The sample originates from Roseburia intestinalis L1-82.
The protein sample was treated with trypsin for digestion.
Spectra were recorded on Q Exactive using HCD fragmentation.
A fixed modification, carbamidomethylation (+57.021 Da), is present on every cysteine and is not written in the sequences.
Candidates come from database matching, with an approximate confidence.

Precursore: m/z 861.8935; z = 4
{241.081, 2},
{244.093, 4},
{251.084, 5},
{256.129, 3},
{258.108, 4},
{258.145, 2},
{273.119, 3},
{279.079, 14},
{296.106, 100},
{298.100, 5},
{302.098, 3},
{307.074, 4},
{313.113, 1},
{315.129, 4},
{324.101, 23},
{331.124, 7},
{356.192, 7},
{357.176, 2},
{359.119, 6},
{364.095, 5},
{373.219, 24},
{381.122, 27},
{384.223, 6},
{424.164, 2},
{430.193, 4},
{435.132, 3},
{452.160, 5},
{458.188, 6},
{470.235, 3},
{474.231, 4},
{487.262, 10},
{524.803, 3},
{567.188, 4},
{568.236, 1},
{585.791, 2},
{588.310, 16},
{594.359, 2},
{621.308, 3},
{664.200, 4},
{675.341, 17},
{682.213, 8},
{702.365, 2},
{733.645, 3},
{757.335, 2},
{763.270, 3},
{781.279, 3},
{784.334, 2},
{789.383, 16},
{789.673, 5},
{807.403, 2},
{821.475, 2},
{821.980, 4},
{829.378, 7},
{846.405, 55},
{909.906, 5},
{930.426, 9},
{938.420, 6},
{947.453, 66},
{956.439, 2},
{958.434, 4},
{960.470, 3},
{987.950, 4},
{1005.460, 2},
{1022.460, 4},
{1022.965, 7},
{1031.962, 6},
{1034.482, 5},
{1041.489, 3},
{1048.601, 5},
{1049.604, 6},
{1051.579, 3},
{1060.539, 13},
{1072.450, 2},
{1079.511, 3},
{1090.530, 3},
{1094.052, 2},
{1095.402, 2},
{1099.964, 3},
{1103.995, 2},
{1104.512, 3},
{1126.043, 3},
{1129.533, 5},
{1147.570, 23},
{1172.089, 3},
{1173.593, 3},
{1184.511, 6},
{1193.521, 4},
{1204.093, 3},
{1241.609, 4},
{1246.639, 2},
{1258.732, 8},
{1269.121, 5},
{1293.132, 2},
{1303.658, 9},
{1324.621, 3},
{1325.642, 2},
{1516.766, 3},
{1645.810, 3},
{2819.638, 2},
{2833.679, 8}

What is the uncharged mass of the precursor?
3443.545 Da, the result of (m/z minus 1.00728) times 4.

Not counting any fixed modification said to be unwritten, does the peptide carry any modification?
Yes, it carries oxidation on M14.

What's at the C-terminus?
Arginine, symbol R.

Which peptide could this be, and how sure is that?
CYGADDVQEGVAIM[Oxidation]HHENVGVSITGNSTNPTR
Estimated probability: 0.99

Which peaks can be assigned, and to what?
int. EN at 244.093, int. QE at 258.108, int. TGN at 273.119, a2 at 296.106, int. ADD at 302.098, int. QEG at 315.129, b2 at 324.101, y3-NH3 at 356.192, int. VQE at 357.176, int. GADD at 359.119, y3 at 373.219, b3 at 381.122, a4 at 424.164, b4 at 452.160, int. DDVQ at 458.188, y4-NH3 at 470.235, y9 2+ at 474.231, y4 at 487.262, b5 at 567.188, y5 at 588.310, b6-H2O at 664.200, y6 at 675.341, b6 at 682.213, b20 3+ at 733.645, b7-H2O at 763.270, b7 at 781.279, y7 at 789.383, y8-NH3 at 829.378, y8 at 846.405, y9-NH3 at 930.426, y9 at 947.453, y18 2+ at 960.470, y10 at 1060.539, y20 2+ at 1090.530, y21-CH4SO 2+ at 1094.052, b10 at 1095.402, b20 2+ at 1099.964, y21 2+ at 1126.043, y11 at 1147.570, y23-CH4SO 2+ at 1172.089, b22-NH3 2+ at 1184.511, y23 2+ at 1204.093, y12 at 1246.639, y13 at 1303.658, y15 at 1516.766, y16 at 1645.810

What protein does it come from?
GGGtGRT protein (RIL182_01792, C7GFG3), residues 202 to 233.